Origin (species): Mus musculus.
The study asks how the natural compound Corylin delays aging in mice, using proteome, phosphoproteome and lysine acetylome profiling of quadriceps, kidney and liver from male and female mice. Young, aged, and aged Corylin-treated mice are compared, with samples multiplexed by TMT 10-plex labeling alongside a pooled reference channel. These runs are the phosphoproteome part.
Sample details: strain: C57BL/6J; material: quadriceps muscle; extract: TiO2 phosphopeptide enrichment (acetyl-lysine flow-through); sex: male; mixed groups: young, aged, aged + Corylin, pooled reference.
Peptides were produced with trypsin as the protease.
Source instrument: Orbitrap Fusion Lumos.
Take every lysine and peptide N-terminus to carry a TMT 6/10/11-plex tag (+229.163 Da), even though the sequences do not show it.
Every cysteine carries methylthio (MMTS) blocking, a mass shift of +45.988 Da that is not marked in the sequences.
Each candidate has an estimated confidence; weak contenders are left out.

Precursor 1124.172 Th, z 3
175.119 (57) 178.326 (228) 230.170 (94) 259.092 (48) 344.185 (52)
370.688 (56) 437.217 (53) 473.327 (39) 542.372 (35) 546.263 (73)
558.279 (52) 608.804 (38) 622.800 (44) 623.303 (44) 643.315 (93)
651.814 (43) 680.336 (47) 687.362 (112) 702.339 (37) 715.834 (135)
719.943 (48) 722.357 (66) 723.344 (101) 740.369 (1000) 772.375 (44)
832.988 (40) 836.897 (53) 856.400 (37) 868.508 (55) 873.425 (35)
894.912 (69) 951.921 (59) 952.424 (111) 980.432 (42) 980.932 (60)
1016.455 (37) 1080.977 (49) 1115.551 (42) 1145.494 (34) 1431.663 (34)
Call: GREDGELEEGELEDDGAEEVQDPPGGQER [90%]
PTMs: only the fixed ones
Backbone bonds with an ion: 13 of 28
Protein match: Zinc finger CCCH-type containing 4 (Zc3h4, Q6ISX3)
Protein's organism: Mus musculus
Precursor neutral mass: 3369.494 Da
Peaks accounted for:
175.119 (57) [y(1)] 178.326 (228) [unassigned] 230.170 (94) [tag ion] 259.092 (48) [EE internal] 344.185 (52) [b(4)(2+)]
370.688 (56) [y(7)(2+)] 437.217 (53) [b(6)(2+)] 473.327 (39) [unassigned] 542.372 (35) [unassigned] 546.263 (73) [y(5)]
558.279 (52) [b(8)(2+)] 608.804 (38) [unassigned] 622.800 (44) [b(9)(2+)] 623.303 (44) [b(9)(2+) iso1] 643.315 (93) [y(6)]
651.814 (43) [unassigned] 680.336 (47) [unassigned] 687.362 (112) [b(4)] 702.339 (37) [unassigned] 715.834 (135) [b(11)(2+)]
719.943 (48) [unassigned] 722.357 (66) [y(7)-H2O] 723.344 (101) [y(7)-NH3] 740.369 (1000) [y(7)] 772.375 (44) [b(12)(2+)]
832.988 (40) [unassigned] 836.897 (53) [b(13)(2+)] 856.400 (37) [b(6)-NH3] 868.508 (55) [unassigned] 873.425 (35) [b(6)]
894.912 (69) [unassigned] 951.921 (59) [b(15)(2+)] 952.424 (111) [b(15)(2+) iso1] 980.432 (42) [b(16)(2+)] 980.932 (60) [b(16)(2+) iso1]
1016.455 (37) [unassigned] 1080.977 (49) [unassigned] 1115.551 (42) [b(8)] 1145.494 (34) [unassigned] 1431.663 (34) [unassigned]